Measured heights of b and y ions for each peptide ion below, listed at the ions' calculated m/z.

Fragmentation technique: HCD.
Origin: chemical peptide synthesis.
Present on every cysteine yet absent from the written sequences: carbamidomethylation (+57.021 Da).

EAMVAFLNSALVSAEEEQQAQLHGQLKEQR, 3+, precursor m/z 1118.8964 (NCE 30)
175.119		0.26 "y1"
201.087		1.00 "b2"
303.178		0.39 "y2"
332.127		0.97 "b3"
431.196		0.25 "b4"
432.220		0.28 "y3"
498.273		0.04 "y8++"
502.233		0.26 "b5"
560.315		0.26 "y4"
649.301		0.18 "b6"
654.363		0.04 "y11++"
673.399		0.20 "y5"
718.392		0.04 "y12++"
762.385		0.08 "b7"
782.421		0.05 "y13++"
801.458		0.11 "y6"
846.942		0.06 "y14++"
858.479		0.87 "y7"
876.428		0.03 "b8"
911.464		0.11 "y15++"
963.460		0.03 "b9"
975.985		0.09 "y16++"
995.538		0.74 "y8"
1011.504		0.16 "y17++"
1055.020		0.61 "y18++"
1104.554		0.42 "y19++"
1108.622		0.33 "y9"
1161.096		0.34 "y20++"
1196.614		0.21 "y21++"
1236.681		0.21 "y10"
1240.130		0.40 "y22++"
1297.152		0.59 "y23++"
1307.718		0.28 "y11"
1353.694		0.46 "y24++"
1427.228		0.36 "y25++"
1435.776		0.15 "y12"
1462.747		0.44 "y26++"
1512.281		0.06 "y27++"
1563.835		0.13 "y13"
1692.878		0.10 "y14"
1821.920		0.06 "y15"
1950.963		0.06 "y16"

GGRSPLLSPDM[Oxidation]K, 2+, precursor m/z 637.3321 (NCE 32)
115.050		0.01 "b2"
147.113		0.25 "y1"
271.151		0.17 "b3"
294.148		0.82 "y2"
341.206		0.01 "b7++"
358.183		0.13 "b4"
384.722		0.05 "b8++"
409.175		0.06 "y3"
433.248		0.02 "b9++"
458.744		0.01 "y8++"
490.762		0.05 "b10++"
502.260		0.01 "y9++"
506.228		0.48 "y4"
564.279		0.03 "b11++"
568.320		0.23 "b6"
580.311		0.01 "y10++"
593.260		0.29 "y5"
681.404		0.65 "b7"
706.344		0.06 "y6"
768.436		0.92 "b8"
819.428		0.01 "y7"
916.481		0.04 "y8"
980.516		1.00 "b10"
1003.513		0.03 "y9"
1127.551		0.06 "b11"

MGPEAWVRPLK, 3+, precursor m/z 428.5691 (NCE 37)
147.113		0.31 "y1"
189.069		0.21 "b2"
257.179		0.02 "y4++"
260.197		0.09 "y2"
286.122		0.02 "b3"
306.713		0.01 "y5++"
357.250		0.38 "y3"
399.753		0.08 "y6++"
435.271		0.10 "y7++"
499.793		0.06 "y8++"
513.351		0.34 "y4"
548.319		0.05 "y9++"
576.830		0.03 "y10++"
612.419		0.83 "y5"
798.498		0.89 "y6"
869.536		1.00 "y7"
998.578		0.52 "y8"

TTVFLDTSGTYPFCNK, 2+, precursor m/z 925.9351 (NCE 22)
147.113		0.03 "y1"
203.103		0.04 "b2"
261.156		0.08 "y2"
302.171		0.10 "b3"
421.186		0.12 "y3"
449.239		0.12 "b4"
562.324		0.10 "b5"
568.255		0.03 "y4"
665.308		1.00 "y5"
677.350		0.10 "b6"
701.819		0.01 "y12++"
775.353		0.11 "y13++"
778.398		0.08 "b7"
824.887		0.05 "y14++"
828.371		0.20 "y6"
865.430		0.05 "b8"
922.452		0.03 "b9"
929.419		0.09 "y7"
986.440		0.30 "y8"
1023.499		0.06 "b10"
1073.472		0.21 "y9"
1174.520		0.15 "y10"
1186.563		0.10 "b11"
1289.547		0.26 "y11"
1402.631		0.11 "y12"
1430.684		0.01 "b13"
1549.699		0.05 "y13"
1648.768		0.01 "y14"

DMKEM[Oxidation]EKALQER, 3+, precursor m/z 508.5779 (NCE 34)
175.119		1.00 "y1"
247.075		0.07 "b2"
273.156		0.04 "y4++"
304.162		0.11 "y2"
372.722		0.09 "y6++"
375.170		0.03 "b3"
432.220		0.38 "y3"
437.243		0.04 "y7++"
490.215		0.07 "b8++"
504.212		0.06 "b4"
510.761		0.23 "y8++"
545.304		0.55 "y4"
575.282		0.37 "y9++"
616.341		0.77 "y5"
639.330		0.88 "y10++"
704.850		0.05 "y11++"
744.436		0.12 "y6"
780.290		0.04 "b6"
873.479		0.07 "y7"

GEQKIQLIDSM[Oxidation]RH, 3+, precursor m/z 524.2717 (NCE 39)
156.077		0.52 "y1"
187.071		0.71 "b2"
273.626		0.21 "y4++"
278.658		0.03 "b5++"
312.178		0.17 "y2"
315.130		0.41 "b3"
331.140		0.12 "y5++"
342.687		0.07 "b6++"
387.682		0.07 "y6++"
399.229		0.02 "b7++"
443.225		0.19 "b4"
444.224		0.04 "y7++"
459.213		0.08 "y3"
508.253		0.02 "y8++"
546.245		0.53 "y4"
556.309		0.57 "b5"
628.843		0.04 "y10++"
661.272		1.00 "y5"
684.367		0.54 "b6"
774.356		0.30 "y6"
797.452		0.24 "b7"
887.440		0.11 "y7"
1015.499		0.05 "y8"
1128.583		0.02 "y9"

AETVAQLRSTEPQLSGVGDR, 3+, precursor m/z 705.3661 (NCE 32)
175.119		0.23 "y1"
201.087		0.42 "b2"
290.146		0.01 "y2"
302.135		0.26 "b3"
347.167		0.09 "y3"
401.203		0.04 "b4"
435.246		0.01 "b8++"
446.236		0.04 "y4"
464.746		0.30 "y9++"
472.240		0.02 "b5"
503.257		0.22 "y5"
590.289		0.60 "y6"
600.299		0.01 "b6"
642.333		0.01 "b12++"
701.358		0.13 "y13++"
703.373		0.44 "y7"
706.362		0.01 "b13++"
713.383		0.01 "b7"
757.900		0.21 "y14++"
762.904		0.01 "b14++"
821.929		0.31 "y15++"
831.432		0.13 "y8"
857.448		1.00 "y16++"
869.484		0.03 "b8"
884.465		0.01 "b17++"
906.982		0.35 "y17++"
928.485		0.44 "y9"
956.516		0.01 "b9"
957.506		0.60 "y18++"
1022.027		0.02 "y19++"
1057.527		0.07 "y10"
1057.564		0.07 "b10"
1186.606		0.31 "b11"
1245.607		0.04 "y12"
1411.718		0.02 "b13"

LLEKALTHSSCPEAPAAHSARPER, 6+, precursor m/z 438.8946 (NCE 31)
175.119		0.11 "y1"
227.175		0.13 "b2"
284.819		0.06 "y7+++"
308.498		0.02 "y8+++"
314.680		0.01 "y5++"
332.177		0.04 "y9+++"
356.218		0.03 "b3"
358.196		0.16 "y6++"
360.873		0.01 "b10+++"
364.528		0.96 "y10+++"
388.207		0.12 "y11+++"
401.214		0.07 "y3"
426.725		0.18 "y7++"
453.774		0.03 "b8++"
462.244		0.50 "y8++"
463.573		0.12 "y13+++"
497.290		0.07 "b9++"
497.762		0.82 "y9++"
540.806		0.05 "b10++"
546.289		1.00 "y10++"
581.807		0.29 "y11++"
620.821		0.19 "b11++"
646.329		0.13 "y12++"
691.346		0.02 "b20+++"
694.855		0.04 "y13++"
733.869		0.02 "b13++"
769.482		0.02 "b7"

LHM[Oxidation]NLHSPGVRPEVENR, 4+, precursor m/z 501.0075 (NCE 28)
175.119		0.05 "y1"
251.150		0.22 "b2"
289.162		0.08 "y2"
368.187		0.07 "b10+++"
381.689		0.18 "b6++"
384.876		0.14 "y10+++"
413.886		0.04 "y11+++"
425.205		0.19 "b7++"
459.573		0.05 "y12+++"
495.586		0.10 "b13+++"
497.267		0.15 "y13+++"
512.229		0.04 "b4"
517.273		0.02 "y4"
528.283		0.05 "y9++"
535.281		0.03 "y14+++"
571.623		0.02 "b15+++"
576.810		1.00 "y10++"
584.293		0.32 "y15+++"
620.326		0.58 "y11++"
625.313		0.09 "b5"
629.980		0.13 "y16+++"
646.315		0.02 "y5"
688.855		0.10 "y12++"
743.368		0.04 "y6"
802.419		0.02 "y14++"